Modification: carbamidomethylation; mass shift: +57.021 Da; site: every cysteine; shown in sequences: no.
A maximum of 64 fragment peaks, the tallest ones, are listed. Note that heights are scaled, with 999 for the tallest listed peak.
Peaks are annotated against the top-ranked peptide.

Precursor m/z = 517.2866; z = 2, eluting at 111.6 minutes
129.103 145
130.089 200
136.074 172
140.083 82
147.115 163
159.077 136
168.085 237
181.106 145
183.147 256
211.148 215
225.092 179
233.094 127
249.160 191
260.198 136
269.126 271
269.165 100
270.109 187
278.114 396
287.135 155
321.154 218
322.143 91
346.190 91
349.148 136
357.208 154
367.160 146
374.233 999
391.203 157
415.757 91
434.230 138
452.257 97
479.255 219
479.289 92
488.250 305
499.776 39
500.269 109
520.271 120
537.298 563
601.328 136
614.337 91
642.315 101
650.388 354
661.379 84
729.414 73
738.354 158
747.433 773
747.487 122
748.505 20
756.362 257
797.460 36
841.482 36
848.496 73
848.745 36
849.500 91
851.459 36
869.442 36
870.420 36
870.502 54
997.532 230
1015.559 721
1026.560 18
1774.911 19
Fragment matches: y1 +K at 147.12; y2 +I at 260.20; y3 +N at 374.23; y4 +Y at 537.30; y5 +L at 650.39; y6 +P at 747.43; y7 +T at 848.50; b3 +QGT at 287.14; y1-H2O at 129.10; y3-NH3 at 357.21; y4-NH3 at 520.27; b3-H2O at 269.13; b3-NH3 at 270.11; b4-NH3 at 367.16; b5-H2O at 479.26; b6-H2O at 642.32; b7-H2O at 756.36; b8-H2O at 869.44; b8-NH3 at 870.42; GT internal at 159.08; YN internal at 278.11; PLYN internal at 488.25; Imm-Y at 136.07
Matches:
1. QGTPLYNIK (0.99)
Calculated monoisotopic mass: 1032.5604 Da
Error: -1.7 ppm
Cleavages seen: 7 of 8
Order not fixed by the main ion series: Q1-G2

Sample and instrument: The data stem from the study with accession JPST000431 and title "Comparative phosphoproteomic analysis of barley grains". Experimental condition: organism: Hordeum vulgare; material: seed embryo; extract: phosphopeptide enrichment (HAMMOC). Enzyme: trypsin. Instrument used: TripleTOF 5600.